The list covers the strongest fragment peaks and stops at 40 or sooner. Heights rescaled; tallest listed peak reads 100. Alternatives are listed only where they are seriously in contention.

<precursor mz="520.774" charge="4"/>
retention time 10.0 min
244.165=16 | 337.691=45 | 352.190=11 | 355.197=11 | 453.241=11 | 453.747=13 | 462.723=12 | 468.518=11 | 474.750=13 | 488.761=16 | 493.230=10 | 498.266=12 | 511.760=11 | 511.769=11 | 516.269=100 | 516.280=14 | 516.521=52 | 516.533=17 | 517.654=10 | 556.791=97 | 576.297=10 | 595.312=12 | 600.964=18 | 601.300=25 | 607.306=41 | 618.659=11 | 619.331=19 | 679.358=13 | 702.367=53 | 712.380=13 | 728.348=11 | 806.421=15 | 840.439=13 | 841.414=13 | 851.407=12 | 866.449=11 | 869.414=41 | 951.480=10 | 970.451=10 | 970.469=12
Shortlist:
- EPLRSHFTPNSRSPTEPK (60%)
Precursor neutral mass: 2079.067 Da
Fragment ions: [(516.269, "precursor-H2O^4"), (556.791, "y10^2"), (702.367, "b6-H2O"), (516.521, "precursor-NH3^4"), (607.306, "y11^2"), (244.165, "y2"), (355.197, "y3-H2O"), (618.659, "y16^3"), (951.480, "b8-NH3")]

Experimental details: Sample organism: Mus musculus. Sample conditions: material: liver; extract: endogenous peptide extract. The peptides were measured without protease digestion. The spectra were recorded on timsTOF HT.